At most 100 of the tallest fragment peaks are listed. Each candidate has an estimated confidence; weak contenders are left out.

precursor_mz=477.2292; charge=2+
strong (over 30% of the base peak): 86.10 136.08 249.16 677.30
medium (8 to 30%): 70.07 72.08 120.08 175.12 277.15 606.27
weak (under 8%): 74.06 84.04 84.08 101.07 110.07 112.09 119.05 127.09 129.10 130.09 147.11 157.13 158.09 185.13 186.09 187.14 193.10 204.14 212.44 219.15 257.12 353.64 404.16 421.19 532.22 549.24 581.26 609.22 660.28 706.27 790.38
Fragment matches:
175.12	y1+ +R
421.19	y3+ +MD
549.24	y4+ +Q
606.27	y5+ +G
677.30	y6+ +A
790.38	y7+ +L
277.15	b2+ +YL
158.09	y1-NH3+
404.16	y3-NH3+
532.22	y4-NH3+
660.28	y6-NH3+
249.16	a2+
157.13	internal LA-CO
185.13	internal LA
186.09	internal GQ
257.12	internal AGQ
84.04	immonium Q-NH3
86.10	immonium L/I
101.07	immonium Q
112.09	immonium R-NH3
136.08	immonium Y
Sequence: YLAGQMDR - 99%
Modified residues: none; Elemental formula: C40H64N12O13S; Monoisotopic mass: 952.4437 Da; Intensity explained: 79%; Bonds covered: 6 of 7; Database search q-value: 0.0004; Observed mass: 952.444 Da; Residues whose order the peaks leave open: M6-D7

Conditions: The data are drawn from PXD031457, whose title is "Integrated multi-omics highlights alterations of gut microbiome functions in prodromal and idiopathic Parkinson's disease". Recorded for this sample: organism: human gut metagenome; material: feces. The proteins had been digested by trypsin. Measured on Q Exactive HF.